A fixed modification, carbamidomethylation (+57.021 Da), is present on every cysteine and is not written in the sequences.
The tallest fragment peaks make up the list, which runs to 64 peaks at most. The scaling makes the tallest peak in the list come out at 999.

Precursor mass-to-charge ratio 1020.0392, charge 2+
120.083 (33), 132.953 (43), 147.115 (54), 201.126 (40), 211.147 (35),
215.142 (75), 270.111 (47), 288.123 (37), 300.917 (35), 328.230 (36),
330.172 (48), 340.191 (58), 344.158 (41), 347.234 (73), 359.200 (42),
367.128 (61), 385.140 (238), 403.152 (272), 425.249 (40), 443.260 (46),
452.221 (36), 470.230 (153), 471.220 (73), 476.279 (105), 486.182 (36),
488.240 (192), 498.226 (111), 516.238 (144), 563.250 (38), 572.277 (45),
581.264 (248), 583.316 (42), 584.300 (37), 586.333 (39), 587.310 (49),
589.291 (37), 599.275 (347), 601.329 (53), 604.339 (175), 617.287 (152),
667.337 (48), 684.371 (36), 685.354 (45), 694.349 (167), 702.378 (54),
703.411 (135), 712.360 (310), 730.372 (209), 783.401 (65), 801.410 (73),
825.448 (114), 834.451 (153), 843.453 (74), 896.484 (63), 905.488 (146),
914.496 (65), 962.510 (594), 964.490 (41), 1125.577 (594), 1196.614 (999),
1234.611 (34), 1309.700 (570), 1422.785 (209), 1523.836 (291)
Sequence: EGTDITLIAYGAMVQESLK
Confidence: 99%
Molecular formula: C89H147N21O31S
Theoretical neutral mass: 2038.0293 Da
Intensity explained: 80%
Protein: Alpha-ketoacid dehydrogenase subunit beta (pdhB, A0A1D2LSI4)
Stretches of unproven order: E1-T3, S17-L18
Assigned peaks: 1196.614 [y11]; 962.510 [y9]; 1125.577 [y10]; 1309.700 [y12]; 599.275 [b6-H2O]; 712.360 [b7-H2O]; 1523.836 [y14]; 403.152 [b4]; 385.140 [b4-H2O]; 1422.785 [y13]; 730.372 [b7]; 488.240 [a5]; 604.339 [y5]; 834.451 [y7]; 617.287 [b6]; 905.488 [y8]; 516.238 [b5]; 703.411 [y6]; 825.448 [b8-H2O]; 498.226 [b5-H2O]; 476.279 [y4]; 215.142 [internal IT]; 843.453 [b8]; 347.234 [y3]; 914.496 [b9]; 896.484 [b9-H2O]; 147.115 [y1]; 702.378 [a7]; 587.310 [y5-NH3]; 330.172 [internal TDI]; 270.111 [b3-H2O]; 201.126 [internal SL]; 586.333 [y5-H2O]; 589.291 [a6]; 288.123 [b3]; 328.230 [internal ITL]

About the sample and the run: Experimental condition: material: bacterial cells; medium: meat simulation medium; time: exponential growth phase. Enzymatic digestion was performed using trypsin. Instrument: Q Exactive HF-X (fragmentation by HCD).